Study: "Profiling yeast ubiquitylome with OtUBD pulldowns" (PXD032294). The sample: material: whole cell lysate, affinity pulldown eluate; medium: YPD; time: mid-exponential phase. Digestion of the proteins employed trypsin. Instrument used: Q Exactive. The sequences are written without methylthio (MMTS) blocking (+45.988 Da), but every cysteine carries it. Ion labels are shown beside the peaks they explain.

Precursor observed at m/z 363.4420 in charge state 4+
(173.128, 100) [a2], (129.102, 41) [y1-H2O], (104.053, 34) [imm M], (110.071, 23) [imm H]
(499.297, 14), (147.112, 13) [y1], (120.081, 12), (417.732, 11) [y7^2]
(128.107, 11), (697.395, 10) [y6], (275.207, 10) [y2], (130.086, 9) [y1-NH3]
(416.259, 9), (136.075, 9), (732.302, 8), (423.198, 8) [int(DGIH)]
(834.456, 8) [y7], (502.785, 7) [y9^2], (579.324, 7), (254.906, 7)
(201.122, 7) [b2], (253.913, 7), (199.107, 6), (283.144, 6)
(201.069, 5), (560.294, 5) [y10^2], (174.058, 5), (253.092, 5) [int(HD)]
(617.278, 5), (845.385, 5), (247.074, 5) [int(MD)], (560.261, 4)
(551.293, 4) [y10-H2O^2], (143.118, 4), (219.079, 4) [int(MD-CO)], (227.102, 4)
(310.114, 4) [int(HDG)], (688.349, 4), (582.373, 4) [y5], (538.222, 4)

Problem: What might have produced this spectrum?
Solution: SIMDGIHDGHIKK (secure)